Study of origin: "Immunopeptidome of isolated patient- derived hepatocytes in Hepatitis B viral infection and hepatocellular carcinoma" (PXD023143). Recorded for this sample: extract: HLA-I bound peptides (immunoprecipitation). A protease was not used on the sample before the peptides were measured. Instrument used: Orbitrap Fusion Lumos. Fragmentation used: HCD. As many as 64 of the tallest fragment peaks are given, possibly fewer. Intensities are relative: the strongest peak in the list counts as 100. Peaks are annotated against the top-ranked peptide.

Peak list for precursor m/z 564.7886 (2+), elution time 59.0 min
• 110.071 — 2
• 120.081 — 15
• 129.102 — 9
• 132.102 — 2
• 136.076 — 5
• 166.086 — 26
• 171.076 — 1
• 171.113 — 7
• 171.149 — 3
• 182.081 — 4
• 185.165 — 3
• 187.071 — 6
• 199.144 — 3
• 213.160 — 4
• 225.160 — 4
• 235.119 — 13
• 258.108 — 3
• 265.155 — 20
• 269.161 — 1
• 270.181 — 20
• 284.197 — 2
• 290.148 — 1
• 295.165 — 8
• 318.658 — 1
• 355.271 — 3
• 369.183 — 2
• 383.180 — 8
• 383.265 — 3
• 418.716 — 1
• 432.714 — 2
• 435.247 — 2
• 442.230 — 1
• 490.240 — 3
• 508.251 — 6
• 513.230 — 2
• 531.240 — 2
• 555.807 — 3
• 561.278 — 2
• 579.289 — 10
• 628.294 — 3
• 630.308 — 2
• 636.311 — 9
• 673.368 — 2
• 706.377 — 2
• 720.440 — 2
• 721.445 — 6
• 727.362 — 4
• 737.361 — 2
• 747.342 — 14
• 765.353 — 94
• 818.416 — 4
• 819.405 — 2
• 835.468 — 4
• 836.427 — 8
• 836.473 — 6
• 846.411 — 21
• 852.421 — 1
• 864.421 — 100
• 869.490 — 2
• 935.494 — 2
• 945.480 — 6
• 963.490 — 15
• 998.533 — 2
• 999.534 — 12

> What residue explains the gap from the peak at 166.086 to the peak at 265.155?
Spacing 99.069 -> valine (V), residue mass 99.068.

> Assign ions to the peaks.
y1+ (166.086), y2+ (265.155), b2+ (235.119), b5+ (508.251), b6+ (579.289), b6++ (290.148), b7+ (636.311), b7++ (318.658), b8+ (765.353), b8++ (383.180), b9+ (864.421), b9++ (432.714), b10+ (963.490), b5-H2O+ (490.240), b6-H2O+ (561.278), b8-H2O+ (747.342), b9-H2O+ (846.411), b10-H2O+ (945.480), a8+ (737.361), a9+ (836.427), a10+ (935.494), int VA (171.113), int VV-CO (171.149), int GE (187.071), int VV (199.144), int AGE (258.108), int PSSVA (442.230), imm H (110.071), imm F (120.081)

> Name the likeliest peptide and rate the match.
HPSSVAGEVVF
Estimated confidence: 0.99

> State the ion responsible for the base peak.
Ion: b9+. m/z: 864.421. Corresponds to the first 9 residues (HPSSVAGEV), charge 1+.

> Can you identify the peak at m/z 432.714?
The peak at m/z 432.714 is assigned to b9++, which represents the first 9 residues (HPSSVAGEV), charge 2+.

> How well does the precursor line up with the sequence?
theoretical_mz=564.7878; error=+1.3 ppm.